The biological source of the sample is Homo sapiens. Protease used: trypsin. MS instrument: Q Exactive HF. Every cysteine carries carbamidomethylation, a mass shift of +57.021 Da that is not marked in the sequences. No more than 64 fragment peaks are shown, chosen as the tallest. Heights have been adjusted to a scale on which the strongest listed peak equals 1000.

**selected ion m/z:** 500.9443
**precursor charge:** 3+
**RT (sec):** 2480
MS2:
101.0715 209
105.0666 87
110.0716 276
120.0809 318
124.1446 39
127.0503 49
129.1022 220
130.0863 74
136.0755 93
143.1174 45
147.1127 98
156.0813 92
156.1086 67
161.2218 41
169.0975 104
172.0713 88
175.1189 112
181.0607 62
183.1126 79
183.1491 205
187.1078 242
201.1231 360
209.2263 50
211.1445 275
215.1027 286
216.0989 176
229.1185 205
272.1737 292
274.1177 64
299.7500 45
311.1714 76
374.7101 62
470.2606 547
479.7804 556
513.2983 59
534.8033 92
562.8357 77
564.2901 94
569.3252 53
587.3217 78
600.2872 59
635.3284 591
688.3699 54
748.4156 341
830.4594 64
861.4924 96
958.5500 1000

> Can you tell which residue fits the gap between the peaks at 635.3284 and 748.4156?
Delta = 113.0872; match: leucine or isoleucine (L/I) (residue mass 113.0841).

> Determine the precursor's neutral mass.
Subtract 1.00728 from the m/z and multiply the result by 3: 1499.811 Da.

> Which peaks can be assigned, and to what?
y1 = 147.1127, y4 = 564.2901, y5 = 635.3284, y6 = 748.4156, y6^2 = 374.7101, y7 = 861.4924, y8 = 958.5500, y8^2 = 479.7804, y10^2 = 587.3217, b2 = 215.1027, y1-H2O = 129.1022, y1-NH3 = 130.0863, y9-H2O^2 = 534.8033, a2 = 187.1078, internal LS-H2O = 183.1126, internal PL-CO = 183.1491, internal LS = 201.1231, internal PL = 211.1445, internal SQ = 216.0989, internal DL = 229.1185, imm Q = 101.0715

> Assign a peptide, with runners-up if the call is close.
VDLSQPLIATCRK, probability 99%

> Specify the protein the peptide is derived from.
Thiosulfate sulfurtransferase (TST, Q16762), residues 238 to 250.

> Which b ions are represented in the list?
b2.